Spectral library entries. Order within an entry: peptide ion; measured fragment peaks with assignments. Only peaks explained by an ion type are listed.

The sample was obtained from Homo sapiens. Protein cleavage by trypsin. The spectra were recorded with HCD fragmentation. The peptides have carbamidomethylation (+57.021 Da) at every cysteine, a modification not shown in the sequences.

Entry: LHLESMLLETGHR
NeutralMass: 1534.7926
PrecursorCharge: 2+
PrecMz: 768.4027
mz_array: [251.15,1285.66,110.07,364.23,1172.57,712.36,711.86,175.12,1043.53,223.16,599.29,470.25,825.46,956.50,199.18,711.35,158.09,227.18,493.28,102.06]
intensity_array: [100.0,56.4,43.8,37.1,36.0,35.2,33.5,31.2,28.9,21.4,11.8,10.3,9.0,8.4,8.0,5.1,4.9,4.8,4.6,4.6]
label: ["b2+","y11+","imm(H)","b3+","y10+","y12++ isotope","y12++","y1+","y9+","a2+","y5+","y4+","y7+","y8+","internal LL-CO","b6+","y1-NH3+","internal LL","b4+","imm(E)"]
P(correct): 99%

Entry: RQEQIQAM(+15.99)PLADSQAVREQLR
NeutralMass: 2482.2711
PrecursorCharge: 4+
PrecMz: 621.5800
mz_array: [741.90,542.27,543.80,175.12,101.07,783.42,854.45,655.35,636.84,605.82,601.32,102.06,627.36,605.58,693.38,826.46,733.40,427.73]
intensity_array: [100.0,49.2,43.8,37.2,28.9,28.7,25.6,25.4,24.2,18.4,17.7,16.9,16.5,15.6,15.1,11.9,9.6,8.6]
label: ["y13++","b4+","y9++","y1+","imm(Q)","b6+","b7+","b5+","y11++","precursor-CH4SO++++ isotope","y10++","imm(E)","a5+","precursor-CH4SO++++","y12++","a7+","y13-NH3++","b7++"]
P(correct): 90%

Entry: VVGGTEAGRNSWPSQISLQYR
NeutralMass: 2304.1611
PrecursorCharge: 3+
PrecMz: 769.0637
mz_array: [1054.03,1091.59,171.15,666.36,779.45,1214.59,405.21,1045.52,175.12,994.53,882.46,199.15,1045.03,159.09,907.50,881.96,1028.52,313.15,1186.61,946.48,295.14,988.48,579.32,466.24,1025.51,546.30,846.44,997.00,185.09,1074.56,1073.58,338.18,937.97,157.10,216.10]
intensity_array: [100.0,61.8,52.6,51.1,26.1,21.5,20.4,19.1,18.4,17.8,17.1,17.0,15.4,14.4,13.4,12.8,12.1,10.7,10.6,10.1,9.9,9.9,8.5,8.4,8.4,8.1,7.6,7.2,6.0,5.3,3.4,3.3,2.5,2.5,2.5]
label: ["y19++","y9+","a2+","y5+","y6+","b12+","internal LQY","y19-NH3++","y1+","y8+","y15++ isotope","b2+","y19-H2O++","imm(W)","y7+","y15++","b11+","internal PSQ","a12+","y16++","internal PSQ-H2O","y17-NH3++","y4+","y3+","y18++","y9++","y14++","y17++","internal PS","y9-NH3+","y9-H2O+","y2+","y16-NH3++","internal VG","internal SQ"]
P(correct): 99%